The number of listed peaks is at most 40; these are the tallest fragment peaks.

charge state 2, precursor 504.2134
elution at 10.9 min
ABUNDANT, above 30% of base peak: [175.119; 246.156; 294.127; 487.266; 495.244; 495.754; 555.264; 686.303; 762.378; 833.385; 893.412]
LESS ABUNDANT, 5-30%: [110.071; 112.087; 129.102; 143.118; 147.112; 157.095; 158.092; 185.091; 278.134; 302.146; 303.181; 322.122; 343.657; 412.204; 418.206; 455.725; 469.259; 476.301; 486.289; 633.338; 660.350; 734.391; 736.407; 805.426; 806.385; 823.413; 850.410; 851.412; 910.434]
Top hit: C(+71.04)FMHDAGR (0.90)
Modifications: propionamide on C1
Formula: C41H62N14O12S2
Calculated mass: 1006.4113 Da
Error: +0.9 ppm
Share of listed intensity explained: 37%
Species: Akkermansia muciniphila
Peak labels: y1 = 175.119, y3 = 303.181, y4 = 418.206, y5 = 555.264, y5++ = 278.134, y6 = 686.303, y6++ = 343.657, y7 = 833.385, b2 = 322.122, y1-NH3 = 158.092, a2 = 294.127, H immonium = 110.071, R-NH3 immonium = 112.087

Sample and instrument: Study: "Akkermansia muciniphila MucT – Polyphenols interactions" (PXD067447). The biological material was derived from Akkermansia muciniphila ATCC BAA-835. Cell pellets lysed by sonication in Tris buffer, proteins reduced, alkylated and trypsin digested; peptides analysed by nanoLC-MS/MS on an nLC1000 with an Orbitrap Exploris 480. The enzyme used for digestion was trypsin. For these measurements the instrument was Orbitrap Exploris 480 and fragmentation was done by HCD.